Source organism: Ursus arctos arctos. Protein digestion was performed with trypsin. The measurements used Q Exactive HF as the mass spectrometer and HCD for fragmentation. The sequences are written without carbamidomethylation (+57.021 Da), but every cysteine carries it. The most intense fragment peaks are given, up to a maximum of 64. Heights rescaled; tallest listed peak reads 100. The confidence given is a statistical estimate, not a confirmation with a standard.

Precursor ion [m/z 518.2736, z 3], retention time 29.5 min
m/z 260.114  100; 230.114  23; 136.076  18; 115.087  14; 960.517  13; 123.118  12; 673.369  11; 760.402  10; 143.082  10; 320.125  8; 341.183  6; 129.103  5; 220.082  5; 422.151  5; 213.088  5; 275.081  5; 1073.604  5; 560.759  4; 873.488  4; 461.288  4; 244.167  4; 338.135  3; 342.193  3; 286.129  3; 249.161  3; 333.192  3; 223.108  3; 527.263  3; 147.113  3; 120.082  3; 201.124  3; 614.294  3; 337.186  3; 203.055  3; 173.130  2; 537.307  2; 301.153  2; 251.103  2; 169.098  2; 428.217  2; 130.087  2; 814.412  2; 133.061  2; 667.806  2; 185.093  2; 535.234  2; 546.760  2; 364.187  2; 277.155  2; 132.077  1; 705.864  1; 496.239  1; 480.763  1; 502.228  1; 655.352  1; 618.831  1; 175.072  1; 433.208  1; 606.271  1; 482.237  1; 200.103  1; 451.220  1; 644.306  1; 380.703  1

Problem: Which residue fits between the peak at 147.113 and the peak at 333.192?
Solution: They sit 186.079 apart, and that matches tryptophan (W) (residue mass 186.079).

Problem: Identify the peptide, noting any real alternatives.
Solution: AASSYLSLSPDKWK
Reliability: high

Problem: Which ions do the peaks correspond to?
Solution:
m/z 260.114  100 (unknown); 230.114  23 (b3); 136.076  18 (imm. Y); 115.087  14 (a2); 960.517  13 (y8); 123.118  12 (unknown); 673.369  11 (y5); 760.402  10 (y6); 143.082  10 (b2); 320.125  8 (int. SSY-H2O); 341.183  6 (int. PDK); 129.103  5 (y1-H2O); 220.082  5 (unknown); 422.151  5 (unknown); 213.088  5 (unknown); 275.081  5 (unknown); 1073.604  5 (y9); 560.759  4 (unknown); 873.488  4 (y7); 461.288  4 (y3); 244.167  4 (unknown); 338.135  3 (int. SSY); 342.193  3 (unknown); 286.129  3 (unknown); 249.161  3 (unknown); 333.192  3 (y2); 223.108  3 (unknown); 527.263  3 (int. PDKW); 147.113  3 (y1); 120.082  3 (unknown); 201.124  3 (unknown); 614.294  3 (unknown); 337.186  3 (y5++); 203.055  3 (unknown); 173.130  2 (unknown); 537.307  2 (y9++); 301.153  2 (unknown); 251.103  2 (unknown); 169.098  2 (unknown); 428.217  2 (int. SPDK); 130.087  2 (y1-NH3); 814.412  2 (unknown); 133.061  2 (unknown); 667.806  2 (unknown); 185.093  2 (unknown); 535.234  2 (unknown); 546.760  2 (unknown); 364.187  2 (int. SYL); 277.155  2 (unknown); 132.077  1 (unknown); 705.864  1 (y12++); 496.239  1 (unknown); 480.763  1 (y8++); 502.228  1 (unknown); 655.352  1 (y5-H2O); 618.831  1 (y10++); 175.072  1 (unknown); 433.208  1 (unknown); 606.271  1 (unknown); 482.237  1 (unknown); 200.103  1 (unknown); 451.220  1 (int. SSYL); 644.306  1 (unknown); 380.703  1 (y6++)